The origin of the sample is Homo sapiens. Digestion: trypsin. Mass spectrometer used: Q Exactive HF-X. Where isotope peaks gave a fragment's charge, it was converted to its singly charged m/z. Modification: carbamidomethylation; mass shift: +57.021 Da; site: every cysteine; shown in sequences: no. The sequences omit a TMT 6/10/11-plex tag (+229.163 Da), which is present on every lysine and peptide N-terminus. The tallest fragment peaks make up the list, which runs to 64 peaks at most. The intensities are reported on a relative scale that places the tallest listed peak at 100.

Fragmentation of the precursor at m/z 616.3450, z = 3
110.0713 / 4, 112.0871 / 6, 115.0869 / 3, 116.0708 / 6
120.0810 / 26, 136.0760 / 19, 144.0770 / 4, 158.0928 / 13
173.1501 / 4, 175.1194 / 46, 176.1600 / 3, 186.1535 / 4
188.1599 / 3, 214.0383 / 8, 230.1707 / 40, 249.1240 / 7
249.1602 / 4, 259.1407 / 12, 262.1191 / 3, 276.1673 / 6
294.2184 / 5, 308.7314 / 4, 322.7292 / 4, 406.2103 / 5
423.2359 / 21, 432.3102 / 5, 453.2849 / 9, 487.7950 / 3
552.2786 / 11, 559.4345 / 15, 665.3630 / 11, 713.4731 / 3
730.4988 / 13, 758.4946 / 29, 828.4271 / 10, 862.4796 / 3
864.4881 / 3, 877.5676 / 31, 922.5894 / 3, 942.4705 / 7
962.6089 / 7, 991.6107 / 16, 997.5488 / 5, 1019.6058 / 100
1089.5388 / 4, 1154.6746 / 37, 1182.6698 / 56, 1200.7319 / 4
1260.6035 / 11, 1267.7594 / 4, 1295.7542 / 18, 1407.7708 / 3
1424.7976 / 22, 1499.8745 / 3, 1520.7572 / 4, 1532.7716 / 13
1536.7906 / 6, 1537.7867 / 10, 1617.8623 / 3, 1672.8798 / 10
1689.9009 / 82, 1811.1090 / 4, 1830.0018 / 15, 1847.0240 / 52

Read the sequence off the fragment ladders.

The 3+ precursor ion, m/z 616.3450, has neutral mass 1846.013 Da.

Take water plus a proton (19.018) as the start and read the y series from the C-terminus:
y1 175.1194: +156.1016 = R
y2 276.1673: +101.0479 = T
y3 423.2359: +147.0686 = F
y4 552.2786: +129.0427 = E
y5 665.3630: +113.0844 = L/I
y6 828.4271: +163.0641 = Y
y7 942.4705: +114.0434 = N
y8 1089.5388: +147.0683 = F
y10 1260.6035: +171.0647 = a gap that may be G + N (this step gives no order)
Last y ion to whole peptide (MH+): 586.42 = K(+229.16) with the terminal +229.16

With a proton (1.007) as the starting point, the b ladder from the N-terminus reads:
b 758.4946: +757.4873 = a stretch of undetermined residues
b 1019.6058: +261.1112 = a gap that may be F + N (this step gives no order)
b 1182.6698: +163.0640 = Y
b 1295.7542: +113.0844 = L/I
b 1424.7976: +129.0434 = E
Mass difference, last b ion to MH+ minus H2O: 404.21 = a stretch of undetermined residues

Together the steps give K{171.0647}FNYLEFTR, with each open stretch written as its mass. L = Leu or Ile.

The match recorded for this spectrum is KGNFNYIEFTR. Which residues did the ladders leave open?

171.0647 = GN (calculated 171.064)
Whole peptide: calculated 1846.014 Da, measured 1846.013.

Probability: 99%
Interpreted peaks:
ion	m/z
y1	175.12
y2	276.17
y3	423.24
y4	552.28
y5	665.36
y6	828.43
y7	942.47
y8	1089.54
y10	1260.60
b1²⁺	294.22
b2²⁺	322.73
b3	758.49
b4²⁺	453.28
b5	1019.61
b6	1182.67
b7	1295.75
b8	1424.80
y1-NH3	158.09
y2-NH3	259.14
y3-NH3	406.21
b8-NH3	1407.77
a1	559.43
a3	730.50
a5	991.61
a6	1154.67
a7	1267.76
precursor	1847.02
internal-FT	249.12
internal-NF	262.12
immonium R-NH3	112.09
immonium F	120.08
immonium Y	136.08
tag ion	230.17